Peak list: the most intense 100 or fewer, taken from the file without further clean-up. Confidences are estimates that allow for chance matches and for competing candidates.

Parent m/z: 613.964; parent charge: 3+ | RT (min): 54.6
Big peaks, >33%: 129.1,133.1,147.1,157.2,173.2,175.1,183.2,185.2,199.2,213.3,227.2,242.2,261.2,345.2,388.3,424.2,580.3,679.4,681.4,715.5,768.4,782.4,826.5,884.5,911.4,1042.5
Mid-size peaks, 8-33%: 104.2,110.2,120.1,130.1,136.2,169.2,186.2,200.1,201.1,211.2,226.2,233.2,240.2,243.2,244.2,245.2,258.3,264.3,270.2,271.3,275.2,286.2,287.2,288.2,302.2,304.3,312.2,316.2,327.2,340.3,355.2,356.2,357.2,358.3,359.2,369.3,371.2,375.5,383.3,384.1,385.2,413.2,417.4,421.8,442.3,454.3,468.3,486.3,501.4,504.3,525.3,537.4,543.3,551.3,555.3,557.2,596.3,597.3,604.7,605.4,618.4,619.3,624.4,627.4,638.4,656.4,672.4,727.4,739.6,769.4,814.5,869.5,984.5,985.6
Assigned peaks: 185.2 b2 | 580.3 b11++ | 157.2 a2 | 129.1 y1-H2O | 681.4 y6 | 261.2 y2 | 768.4 y7 | 345.2 b3 | 424.2 y3 | 147.1 y1 | 136.2 immonium Y | 984.5 y9 | 869.5 y8 | 244.2 y2-NH3 | 638.4 b6-H2O | 555.3 b5 | 442.3 b4 | 656.4 b6 | 624.4 y5 | 486.3 b9++ | 727.4 b7 | 557.2 y10++ | 327.2 b3-H2O | 537.4 y4 | 769.4 y7 isotope
ID: LAC(cam)PITAEDTSGSLYNK - confident
PTMs: carbamidomethylation on C3; Theoretical neutral mass: 1838.8720 Da; Backbone bonds with an ion: 15 of 16; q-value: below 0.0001; Order taken from the database: L1-A2

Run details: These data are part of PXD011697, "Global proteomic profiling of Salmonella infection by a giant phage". Derived from Salmonella phage SPN3US. Sample conditions: material: cells; medium: M9CA medium with glucose. Protease: trypsin. The mass spectrometer was Orbitrap Fusion Lumos. Fragment tolerance: 0.5 m/z.